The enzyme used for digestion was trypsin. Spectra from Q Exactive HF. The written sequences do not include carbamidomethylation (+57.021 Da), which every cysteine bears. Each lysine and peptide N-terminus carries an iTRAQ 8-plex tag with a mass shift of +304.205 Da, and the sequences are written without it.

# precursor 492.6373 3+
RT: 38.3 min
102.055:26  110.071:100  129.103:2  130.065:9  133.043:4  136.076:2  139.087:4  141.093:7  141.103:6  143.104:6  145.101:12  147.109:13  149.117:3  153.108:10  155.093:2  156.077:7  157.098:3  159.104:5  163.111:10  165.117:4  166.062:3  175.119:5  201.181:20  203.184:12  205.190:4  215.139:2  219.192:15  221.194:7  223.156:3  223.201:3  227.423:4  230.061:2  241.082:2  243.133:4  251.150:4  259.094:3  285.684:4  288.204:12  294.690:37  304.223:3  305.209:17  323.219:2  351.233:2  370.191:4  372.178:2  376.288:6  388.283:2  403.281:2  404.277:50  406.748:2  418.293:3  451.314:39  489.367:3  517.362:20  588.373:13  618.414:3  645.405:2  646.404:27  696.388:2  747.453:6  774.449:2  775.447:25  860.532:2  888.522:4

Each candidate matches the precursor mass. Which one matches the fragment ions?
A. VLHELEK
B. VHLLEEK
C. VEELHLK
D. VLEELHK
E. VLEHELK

D

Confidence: firm
Marked peaks: {"imm(E)": 102.055, "imm(H)": 110.071, "int LE-CO": 215.139, "int LH-CO": 223.156, "int LE": 243.133, "int LH": 251.150, "y2²⁺": 294.690, "whole tag": 305.209, "y3²⁺": 351.233, "a1": 376.288, "b1": 404.277, "y4-H2O²⁺": 406.748, "y1": 451.314, "a2": 489.367, "b2": 517.362, "y2": 588.373, "a3": 618.414, "b3": 646.404, "a4": 747.453, "b4": 775.447, "a5": 860.532, "b5": 888.522}